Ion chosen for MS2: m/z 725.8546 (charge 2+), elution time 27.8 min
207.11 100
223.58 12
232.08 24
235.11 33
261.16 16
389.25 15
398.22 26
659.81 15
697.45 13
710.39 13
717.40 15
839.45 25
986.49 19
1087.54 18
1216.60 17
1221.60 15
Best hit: SFETFEQALHNK
ID confidence: 99%
Molecular formula: C65H95N17O21
Monoisotopic mass: 1449.6888 Da
Mass error: +4.0 ppm
Explained intensity: 66%
Precursor neutral mass: 1449.695 Da
Annotated peaks: a2 (207.11) | b2 (235.11) | y3 (398.22) | y7 (839.45) | y9 (1087.54) | y10 (1216.60) | y2 (261.16) | y6 (710.39)

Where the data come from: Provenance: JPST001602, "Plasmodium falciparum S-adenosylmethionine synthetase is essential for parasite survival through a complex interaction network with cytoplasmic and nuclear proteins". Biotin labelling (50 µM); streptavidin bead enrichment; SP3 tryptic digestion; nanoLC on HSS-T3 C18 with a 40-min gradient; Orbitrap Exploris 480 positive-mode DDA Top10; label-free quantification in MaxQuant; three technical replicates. The sample: organism: Plasmodium falciparum; strain: NF54; extract: streptavidin pull-down of biotinylated proteins; method: nanoLC-MS/MS Orbitrap Exploris 480 DDA positive mode. The sample was digested using trypsin. Peptide fragmentation: HCD.